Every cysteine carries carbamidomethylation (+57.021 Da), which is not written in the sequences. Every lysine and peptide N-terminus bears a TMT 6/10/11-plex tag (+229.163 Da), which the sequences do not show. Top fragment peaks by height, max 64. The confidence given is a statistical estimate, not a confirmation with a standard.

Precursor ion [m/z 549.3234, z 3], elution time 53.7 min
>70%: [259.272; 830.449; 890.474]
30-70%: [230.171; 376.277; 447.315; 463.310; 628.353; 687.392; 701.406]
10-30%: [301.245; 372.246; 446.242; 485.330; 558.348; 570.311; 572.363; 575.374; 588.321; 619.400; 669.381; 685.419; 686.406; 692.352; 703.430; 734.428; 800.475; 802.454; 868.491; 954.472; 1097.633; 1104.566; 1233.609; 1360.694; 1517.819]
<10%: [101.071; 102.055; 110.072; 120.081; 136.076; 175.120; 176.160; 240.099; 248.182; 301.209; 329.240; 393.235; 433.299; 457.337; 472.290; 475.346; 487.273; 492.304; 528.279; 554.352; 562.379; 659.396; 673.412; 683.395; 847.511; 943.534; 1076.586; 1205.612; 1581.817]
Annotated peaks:
101.071  imm(Q)
102.055  imm(E)
230.171  cleaved tag
301.209  b1
372.246  b2
376.277  y1
447.315  y2
457.337  a3
485.330  b3
554.352  b4-H2O
558.348  y3-NH3
572.363  b4
575.374  y3
673.412  a5
683.395  b5-H2O
685.419  y4-H2O
686.406  y4-NH3
701.406  b5
703.430  y4
802.454  a6
830.449  b6
943.534  b7
Call: AAISEEIQQAK [99%]
Mods: only the fixed ones | Precursor error: +1.9 ppm | Cleavages seen: 10 of 10 | Species: Bacillus subtilis | Order taken from the database: none

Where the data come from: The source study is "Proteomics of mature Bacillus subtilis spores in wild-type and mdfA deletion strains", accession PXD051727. Organism(s): Bacillus subtilis PY79. Sample conditions: strain: PY79; material: mature spores; extract: high pH reversed-phase peptide fraction; fraction: 3. Proteins were proteolysed with trypsin. Measured on Orbitrap Fusion.